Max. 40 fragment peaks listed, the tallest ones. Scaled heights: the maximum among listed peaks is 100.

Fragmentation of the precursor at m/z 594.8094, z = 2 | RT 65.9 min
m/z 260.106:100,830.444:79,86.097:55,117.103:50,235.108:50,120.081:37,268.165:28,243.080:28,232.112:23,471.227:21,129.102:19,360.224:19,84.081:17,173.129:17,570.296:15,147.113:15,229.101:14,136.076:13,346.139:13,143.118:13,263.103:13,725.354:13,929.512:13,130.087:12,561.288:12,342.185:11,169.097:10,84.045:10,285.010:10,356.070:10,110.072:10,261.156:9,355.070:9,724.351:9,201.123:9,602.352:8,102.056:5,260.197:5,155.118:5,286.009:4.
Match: VC[Carbamidomethyl]VPMIEVGGK [secure]
Modified residues: carbamidomethylation on C2; Chemical formula: C51H89N13O15S2; Calculated mass: 1187.6043 Da; Precursor error: -0.0 ppm; Intensity explained: 55%; Backbone bonds with an ion: 6 of 10; Precursor neutral mass: 1187.604 Da
Assignments: b2 (260.106), y8 (830.444), immonium L/I (86.097), a2 (232.112), internal-PMIE (471.227), y1-H2O (129.102), y4 (360.224), immonium K-NH3 (84.081), internal-PMIEV (570.296), y1 (147.113), internal-PM (229.101), y9 (929.512), y1-NH3 (130.087), internal-PMI (342.185), immonium E-H2O (84.045), y3 (261.156), y6 (602.352), immonium E (102.056)

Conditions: The digestion used trypsin. Data acquired on Q Exactive.